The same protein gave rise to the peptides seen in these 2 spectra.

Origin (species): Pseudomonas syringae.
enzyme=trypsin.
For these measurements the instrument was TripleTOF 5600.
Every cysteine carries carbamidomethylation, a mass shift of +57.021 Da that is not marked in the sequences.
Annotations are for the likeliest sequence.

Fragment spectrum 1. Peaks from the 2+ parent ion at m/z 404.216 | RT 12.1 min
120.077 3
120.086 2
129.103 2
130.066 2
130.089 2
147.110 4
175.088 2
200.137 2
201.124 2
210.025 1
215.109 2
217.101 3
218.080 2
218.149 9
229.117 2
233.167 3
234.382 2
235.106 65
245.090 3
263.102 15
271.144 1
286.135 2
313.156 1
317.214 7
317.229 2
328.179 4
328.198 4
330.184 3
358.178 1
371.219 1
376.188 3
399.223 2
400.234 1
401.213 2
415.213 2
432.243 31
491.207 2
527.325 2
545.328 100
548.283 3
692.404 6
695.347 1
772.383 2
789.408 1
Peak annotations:
147.110 y1+ +K
218.149 y2+ +A
317.214 y3+ +V
432.243 y4+ +D
545.328 y5+ +L
692.404 y6+ +F
263.102 b2+ +DF
376.188 b3+ +L
491.207 b4+ +D
129.103 y1-H2O+
200.137 y2-H2O+
201.124 y2-NH3+
415.213 y4-NH3+
527.325 y5-H2O+
245.090 b2-H2O+
358.178 b3-H2O+
235.106 a2+
229.117 internal LD
399.223 internal LDVA
Call: DFLDVAK, very high, 99%

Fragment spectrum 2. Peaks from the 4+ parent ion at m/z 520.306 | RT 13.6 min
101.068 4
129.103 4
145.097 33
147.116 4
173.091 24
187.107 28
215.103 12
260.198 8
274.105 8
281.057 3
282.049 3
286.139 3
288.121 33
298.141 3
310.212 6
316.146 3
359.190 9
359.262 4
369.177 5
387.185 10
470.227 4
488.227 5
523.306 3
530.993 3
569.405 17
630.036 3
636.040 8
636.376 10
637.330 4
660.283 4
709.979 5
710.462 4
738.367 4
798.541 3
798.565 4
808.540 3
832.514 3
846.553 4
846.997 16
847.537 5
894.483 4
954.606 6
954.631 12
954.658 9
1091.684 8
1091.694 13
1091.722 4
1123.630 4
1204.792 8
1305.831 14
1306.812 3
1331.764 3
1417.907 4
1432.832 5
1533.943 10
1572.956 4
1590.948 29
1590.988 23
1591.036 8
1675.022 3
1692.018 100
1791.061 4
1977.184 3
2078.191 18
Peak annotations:
260.198 y2+ +IK
359.262 y3+ +V
569.405 y5+ +PI
798.541 y7+ +TK
954.631 y9+ +GV
1091.694 y10+ +H
1204.792 y11+ +L
1305.831 y12+ +T
1533.943 y14+ +DL
1590.948 y15+ +G
530.993 y15+++
1692.018 y16+ +T
1791.061 y17+ +V
636.040 y18+++ +D
173.091 b2+ +TA
288.121 b3+ +D
387.185 b4+ +V
488.227 b5+ +T
660.283 b7+ +GD
129.103 y1-H2O+
1572.956 y15-H2O+
369.177 b4-H2O+
470.227 b5-H2O+
145.097 a2+
359.190 a4+
2078.191 parent+
187.107 internal DV-CO
215.103 internal DV
274.105 internal TGD
286.139 internal ADV
310.212 internal PIV
636.376 y18+++ 13C
Call: TADVTGDLTLHGVTKPIVIK, very high, 99%

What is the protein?
UPF0312 protein Psyr_0457 (Psyr_0457, Q4ZZ95).

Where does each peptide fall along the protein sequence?
DFLDVAK (96-102), TADVTGDLTLHGVTKPIVIK (120-139).

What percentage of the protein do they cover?
The peptides include 27 of the 192 residues of the protein (14%).